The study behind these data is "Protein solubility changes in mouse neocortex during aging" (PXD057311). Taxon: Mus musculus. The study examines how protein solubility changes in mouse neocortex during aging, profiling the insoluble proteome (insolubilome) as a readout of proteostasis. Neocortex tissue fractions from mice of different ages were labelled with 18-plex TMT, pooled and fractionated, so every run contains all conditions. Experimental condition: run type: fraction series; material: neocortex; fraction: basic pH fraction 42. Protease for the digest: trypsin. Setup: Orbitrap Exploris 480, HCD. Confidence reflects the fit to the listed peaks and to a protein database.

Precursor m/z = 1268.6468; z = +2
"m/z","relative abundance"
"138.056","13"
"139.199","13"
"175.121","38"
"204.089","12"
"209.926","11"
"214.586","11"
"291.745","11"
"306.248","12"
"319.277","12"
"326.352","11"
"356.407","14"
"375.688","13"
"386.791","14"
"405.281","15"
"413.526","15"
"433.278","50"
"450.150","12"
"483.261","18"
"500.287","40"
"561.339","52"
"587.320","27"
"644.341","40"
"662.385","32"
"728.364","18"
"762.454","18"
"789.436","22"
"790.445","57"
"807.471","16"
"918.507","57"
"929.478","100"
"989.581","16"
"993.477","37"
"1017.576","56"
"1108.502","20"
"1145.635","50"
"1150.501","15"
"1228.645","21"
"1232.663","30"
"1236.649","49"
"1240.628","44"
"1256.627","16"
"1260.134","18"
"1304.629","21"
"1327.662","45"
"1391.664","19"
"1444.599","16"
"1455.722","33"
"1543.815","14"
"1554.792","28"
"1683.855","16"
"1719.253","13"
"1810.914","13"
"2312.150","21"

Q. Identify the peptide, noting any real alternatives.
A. [TMTpro]-QQTQQVQSPVDSATM[Oxidation]SPVER
Probability correct: 99%

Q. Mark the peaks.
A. [(175.12, "y1"), (405.28, "a1"), (433.28, "b1"), (483.26, "y4-NH3"), (500.29, "y4"), (561.34, "b2"), (587.32, "y5"), (662.39, "b3"), (762.45, "a4"), (790.45, "b4"), (918.51, "b5"), (929.48, "y9-CH4SO"), (989.58, "a6"), (993.48, "y9"), (1017.58, "b6"), (1108.50, "y10"), (1145.64, "b7"), (1232.66, "b8"), (1236.65, "precursor-CH4SO(2+)"), (1240.63, "y12-CH4SO"), (1260.13, "precursor-NH3(2+)"), (1304.63, "y12"), (1327.66, "y13-CH4SO"), (1391.66, "y13"), (1455.72, "y14-CH4SO"), (1543.82, "b11"), (1554.79, "y15-CH4SO"), (1810.91, "y17-CH4SO")]

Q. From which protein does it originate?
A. RAS protein activator like 2 (Rasal2, E9PW37), residues 1086 to 1105.

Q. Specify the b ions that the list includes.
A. b1, b2, b3, b4, b5, b6, b7, b8 and b11.

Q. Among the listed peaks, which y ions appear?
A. y1, y4, y5, y9, y10, y12 and y13.

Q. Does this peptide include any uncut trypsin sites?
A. The peptide contains none.